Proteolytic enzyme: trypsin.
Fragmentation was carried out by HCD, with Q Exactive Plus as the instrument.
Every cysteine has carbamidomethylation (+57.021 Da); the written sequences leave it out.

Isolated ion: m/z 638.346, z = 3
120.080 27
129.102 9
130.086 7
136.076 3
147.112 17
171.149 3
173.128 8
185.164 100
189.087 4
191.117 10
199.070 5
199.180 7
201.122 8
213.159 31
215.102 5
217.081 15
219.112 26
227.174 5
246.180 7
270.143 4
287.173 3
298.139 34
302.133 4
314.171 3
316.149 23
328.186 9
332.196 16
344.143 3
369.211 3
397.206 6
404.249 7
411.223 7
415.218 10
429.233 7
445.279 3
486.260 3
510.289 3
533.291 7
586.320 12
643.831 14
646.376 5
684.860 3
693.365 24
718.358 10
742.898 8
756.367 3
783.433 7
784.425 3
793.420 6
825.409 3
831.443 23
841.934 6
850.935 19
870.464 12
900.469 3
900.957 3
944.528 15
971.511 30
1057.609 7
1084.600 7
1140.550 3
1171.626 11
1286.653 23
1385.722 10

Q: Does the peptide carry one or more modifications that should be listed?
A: No.

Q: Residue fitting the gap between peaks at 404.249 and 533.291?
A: Gap of 129.042 observed, consistent with residue mass 129.043 for glutamate (E).

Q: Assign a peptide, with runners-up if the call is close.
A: LVDTVVDSITSHIESAVK 0.99

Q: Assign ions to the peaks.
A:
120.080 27 none
129.102 9 y1-H2O
130.086 7 y1-NH3
136.076 3 none
147.112 17 y1
171.149 3 none
173.128 8 int. TV-CO
185.164 100 a2
189.087 4 int. TS
191.117 10 none
199.070 5 int. DT-H2O
199.180 7 none
201.122 8 int. TV
213.159 31 b2
215.102 5 int. VD
217.081 15 int. DT
219.112 26 none
227.174 5 none
246.180 7 y2
270.143 4 none
287.173 3 none
298.139 34 int. VDT-H2O
302.133 4 int. VDS
314.171 3 int. VVD
316.149 23 int. VDT
328.186 9 b3
332.196 16 none
344.143 3 none
369.211 3 none
397.206 6 none
404.249 7 y4
411.223 7 b4-H2O
415.218 10 int. VDTV
429.233 7 b4
445.279 3 none
486.260 3 y9²⁺
510.289 3 b5-H2O
533.291 7 y5
586.320 12 y11²⁺
643.831 14 y12²⁺
646.376 5 y6
684.860 3 none
693.365 24 y13²⁺
718.358 10 none
742.898 8 y14²⁺
756.367 3 none
783.433 7 y7
784.425 3 none
793.420 6 y15²⁺
825.409 3 none
831.443 23 none
841.934 6 y16-H2O²⁺
850.935 19 y16²⁺
870.464 12 y8
900.469 3 y17²⁺
900.957 3 none
944.528 15 none
971.511 30 y9
1057.609 7 none
1084.600 7 y10
1140.550 3 none
1171.626 11 y11
1286.653 23 y12
1385.722 10 y13
Apparently also in the isolation window: FALLIDDLEVK, charge 2, m/z 638.36; its peaks: b2 219.112, b3 332.196, b4 445.279, y6 718.358, y7 831.443, y8 944.528, y9 1057.609